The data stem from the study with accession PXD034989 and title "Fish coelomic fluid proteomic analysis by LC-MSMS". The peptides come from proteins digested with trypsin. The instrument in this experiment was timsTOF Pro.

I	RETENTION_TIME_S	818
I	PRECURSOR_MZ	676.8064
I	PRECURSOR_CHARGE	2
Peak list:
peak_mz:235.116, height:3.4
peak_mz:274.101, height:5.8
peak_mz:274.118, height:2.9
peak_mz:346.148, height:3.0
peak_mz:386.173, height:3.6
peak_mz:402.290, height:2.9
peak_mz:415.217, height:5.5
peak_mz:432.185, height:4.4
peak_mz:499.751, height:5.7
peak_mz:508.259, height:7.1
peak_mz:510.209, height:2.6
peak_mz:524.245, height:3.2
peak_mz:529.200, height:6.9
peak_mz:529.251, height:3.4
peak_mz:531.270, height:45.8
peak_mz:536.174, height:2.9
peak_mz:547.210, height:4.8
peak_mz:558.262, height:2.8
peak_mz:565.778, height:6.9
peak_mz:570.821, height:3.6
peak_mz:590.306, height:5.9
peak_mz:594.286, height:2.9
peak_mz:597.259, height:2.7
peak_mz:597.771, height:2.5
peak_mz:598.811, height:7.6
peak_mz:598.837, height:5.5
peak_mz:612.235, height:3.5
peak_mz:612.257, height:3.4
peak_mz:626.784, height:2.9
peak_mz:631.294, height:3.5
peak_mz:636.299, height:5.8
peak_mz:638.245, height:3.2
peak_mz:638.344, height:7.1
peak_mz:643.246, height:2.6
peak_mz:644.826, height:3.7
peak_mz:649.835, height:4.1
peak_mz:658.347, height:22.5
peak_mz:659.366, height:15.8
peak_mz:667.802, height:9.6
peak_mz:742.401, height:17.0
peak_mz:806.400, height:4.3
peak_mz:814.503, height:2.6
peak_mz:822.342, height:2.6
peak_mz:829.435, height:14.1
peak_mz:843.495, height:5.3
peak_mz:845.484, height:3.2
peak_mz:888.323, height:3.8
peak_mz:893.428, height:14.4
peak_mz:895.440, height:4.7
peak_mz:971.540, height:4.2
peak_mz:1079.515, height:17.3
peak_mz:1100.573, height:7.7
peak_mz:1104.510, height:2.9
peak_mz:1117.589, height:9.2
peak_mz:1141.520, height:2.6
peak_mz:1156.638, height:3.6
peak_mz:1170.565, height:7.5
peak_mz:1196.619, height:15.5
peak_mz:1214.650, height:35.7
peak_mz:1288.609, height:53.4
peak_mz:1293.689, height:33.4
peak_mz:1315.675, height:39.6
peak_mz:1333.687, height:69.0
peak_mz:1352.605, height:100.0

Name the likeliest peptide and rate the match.
TGDWSM[Oxidation]KPVC[Carbamidomethyl]R (high)

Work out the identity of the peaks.
1352.605 prec, 531.270 y4, 1079.515 y8, 742.401 y6-CH4SO, 659.366 y5, 893.428 y7, 829.435 y7-CH4SO, 667.802 prec-H2O++, 529.200 b5-H2O, 274.101 b3, 547.210 b5, 806.400 y6, 822.342 b7, 597.771 y9++